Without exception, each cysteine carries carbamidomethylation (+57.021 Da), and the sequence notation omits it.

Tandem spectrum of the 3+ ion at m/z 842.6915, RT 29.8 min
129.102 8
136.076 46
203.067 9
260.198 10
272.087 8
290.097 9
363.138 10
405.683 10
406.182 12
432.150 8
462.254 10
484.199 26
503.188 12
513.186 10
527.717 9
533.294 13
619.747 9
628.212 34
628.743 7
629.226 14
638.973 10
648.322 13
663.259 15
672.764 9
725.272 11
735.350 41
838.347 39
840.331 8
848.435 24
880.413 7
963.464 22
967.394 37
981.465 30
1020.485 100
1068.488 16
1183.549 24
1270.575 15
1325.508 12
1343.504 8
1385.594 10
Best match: CSHQDPIESSDSYGDLSDASDLK
Chance of being right: 99%
Modifications: only the fixed ones | Monoisotopic mass: 2525.0500 Da | Precursor error: +1.1 ppm | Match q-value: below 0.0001 | Taxon: Homo sapiens | Stretches of unproven order: C1-Q4, S20-D21, L22-K23
What each peak is: [(129.102, "y1-18"), (136.076, "Y immonium"), (203.067, "int. SD"), (260.198, "y2"), (272.087, "int. SSD-18"), (290.097, "int. SSD"), (363.138, "b6^2"), (462.254, "y4"), (484.199, "b8^2"), (513.186, "b4"), (527.717, "b9^2"), (533.294, "y5"), (619.747, "b11-18^2"), (628.212, "b5"), (628.743, "b11^2"), (648.322, "y6"), (663.259, "b12-18^2"), (725.272, "b6"), (735.350, "y7"), (838.347, "b7"), (848.435, "y8"), (963.464, "y9"), (967.394, "b8"), (1020.485, "y10"), (1183.549, "y11"), (1270.575, "y12"), (1325.508, "b12-18"), (1343.504, "b12"), (1385.594, "y13")]

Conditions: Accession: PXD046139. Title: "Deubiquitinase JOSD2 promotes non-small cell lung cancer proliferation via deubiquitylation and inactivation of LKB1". The analysed material came from Homo sapiens. The study asks how the deubiquitinase JOSD2 promotes non-small cell lung cancer growth, and it identifies LKB1 as a substrate whose kinase activity JOSD2 suppresses. The sample: material: cell lysate affinity pull-down. Digestion of the proteins employed trypsin. Instrument = Q Exactive Plus; fragmentation = HCD.